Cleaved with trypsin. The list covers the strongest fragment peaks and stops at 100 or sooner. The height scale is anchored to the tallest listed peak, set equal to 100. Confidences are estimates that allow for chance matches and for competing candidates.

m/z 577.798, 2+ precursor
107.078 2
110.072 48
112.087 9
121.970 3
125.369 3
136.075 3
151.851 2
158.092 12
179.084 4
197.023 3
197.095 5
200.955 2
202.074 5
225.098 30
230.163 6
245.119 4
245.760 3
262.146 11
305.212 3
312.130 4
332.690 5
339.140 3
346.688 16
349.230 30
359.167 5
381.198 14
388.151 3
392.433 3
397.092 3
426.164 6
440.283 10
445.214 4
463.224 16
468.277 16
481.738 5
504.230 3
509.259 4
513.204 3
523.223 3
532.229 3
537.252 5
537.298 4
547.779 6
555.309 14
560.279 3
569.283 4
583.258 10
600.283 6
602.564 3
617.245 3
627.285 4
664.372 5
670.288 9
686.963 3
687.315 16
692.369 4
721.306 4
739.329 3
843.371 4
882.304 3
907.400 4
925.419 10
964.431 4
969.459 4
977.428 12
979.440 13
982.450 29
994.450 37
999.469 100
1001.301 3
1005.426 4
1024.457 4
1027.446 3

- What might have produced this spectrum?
  [TMTpro]-YSHSNSR
Confidence: firm

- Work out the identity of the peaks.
  110.072 (immonium H), 112.087 (immonium R-NH3), 136.075 (immonium Y), 158.092 (y1-NH3), 305.212 (cleaved tag), 312.130 (internal SHS), 339.140 (internal HSN), 359.167 (y3-NH3), 381.198 (b4-H2O++), 440.283 (a1), 445.214 (y4-H2O), 463.224 (y4), 468.277 (b1), 481.738 (b6-H2O++), 537.298 (b2-H2O), 555.309 (b2), 569.283 (precursor-NH3++), 583.258 (y5-NH3), 600.283 (y5), 664.372 (a3), 670.288 (y6-NH3), 687.315 (y6), 692.369 (b3)

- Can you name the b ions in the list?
  b1, b2 and b3.